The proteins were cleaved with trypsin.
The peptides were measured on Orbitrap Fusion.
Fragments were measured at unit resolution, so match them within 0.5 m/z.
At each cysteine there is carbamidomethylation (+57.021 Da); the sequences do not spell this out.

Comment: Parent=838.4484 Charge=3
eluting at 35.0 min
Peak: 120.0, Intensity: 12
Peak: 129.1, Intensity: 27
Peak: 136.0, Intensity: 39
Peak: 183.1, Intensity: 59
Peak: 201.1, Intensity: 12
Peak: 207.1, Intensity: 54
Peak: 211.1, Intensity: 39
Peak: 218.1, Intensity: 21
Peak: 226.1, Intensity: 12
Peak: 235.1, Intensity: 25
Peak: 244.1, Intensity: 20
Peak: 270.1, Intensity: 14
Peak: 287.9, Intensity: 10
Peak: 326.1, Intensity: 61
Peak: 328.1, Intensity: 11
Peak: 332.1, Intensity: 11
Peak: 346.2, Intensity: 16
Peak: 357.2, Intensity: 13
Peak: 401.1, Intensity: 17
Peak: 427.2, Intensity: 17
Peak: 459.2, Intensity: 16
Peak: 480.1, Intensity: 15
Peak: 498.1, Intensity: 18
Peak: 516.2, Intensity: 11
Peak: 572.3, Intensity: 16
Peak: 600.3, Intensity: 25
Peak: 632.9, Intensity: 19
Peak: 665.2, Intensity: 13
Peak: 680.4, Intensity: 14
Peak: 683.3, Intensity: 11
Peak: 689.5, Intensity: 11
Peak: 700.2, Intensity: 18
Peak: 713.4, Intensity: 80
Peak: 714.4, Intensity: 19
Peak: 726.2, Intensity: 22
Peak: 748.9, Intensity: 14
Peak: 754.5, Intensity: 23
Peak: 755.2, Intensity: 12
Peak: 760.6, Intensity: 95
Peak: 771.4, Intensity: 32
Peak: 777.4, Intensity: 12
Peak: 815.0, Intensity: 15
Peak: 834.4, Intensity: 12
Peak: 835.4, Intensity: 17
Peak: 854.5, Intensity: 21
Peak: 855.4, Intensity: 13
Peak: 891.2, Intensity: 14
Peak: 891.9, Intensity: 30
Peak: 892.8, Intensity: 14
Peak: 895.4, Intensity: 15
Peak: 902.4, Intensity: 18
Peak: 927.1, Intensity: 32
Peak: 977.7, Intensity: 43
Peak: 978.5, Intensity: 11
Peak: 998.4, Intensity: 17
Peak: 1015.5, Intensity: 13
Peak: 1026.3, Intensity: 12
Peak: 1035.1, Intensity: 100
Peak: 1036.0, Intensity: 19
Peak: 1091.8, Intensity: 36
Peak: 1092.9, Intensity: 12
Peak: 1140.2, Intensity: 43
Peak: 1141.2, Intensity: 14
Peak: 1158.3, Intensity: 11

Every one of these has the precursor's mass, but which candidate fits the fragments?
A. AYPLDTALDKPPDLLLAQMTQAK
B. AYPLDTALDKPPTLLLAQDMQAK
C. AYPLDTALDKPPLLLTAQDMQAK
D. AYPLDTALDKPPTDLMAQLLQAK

Answer: D (AYPLDTALDKPPTDLMAQLLQAK).

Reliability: near certain, 99%
Identified fragments:
- 129.1: y1-H2O
- 136.0: immonium Y
- 201.1: y2-NH3
- 207.1: a2
- 218.1: y2
- 235.1: b2
- 328.1: y3-H2O
- 332.1: b3
- 346.2: y3
- 427.2: b4-H2O
- 459.2: y4
- 572.3: y5
- 632.9: b12-H2O(2+)
- 665.2: y12(2+)
- 683.3: y6-NH3 or b13-H2O(2+)
- 700.2: y6
- 713.4: y13(2+)
- 754.5: y7-NH3 or y21-H2O(3+)
- 760.6: y21(3+)
- 771.4: y7
- 777.4: y14(2+)
- 815.0: y22(3+)
- 835.4: y15(2+)
- 891.9: y16(2+)
- 902.4: y8
- 927.1: y17(2+)
- 977.7: y18(2+)
- 998.4: y9-NH3
- 1015.5: y9
- 1035.1: y19(2+)
- 1091.8: y20(2+)
- 1140.2: y21(2+)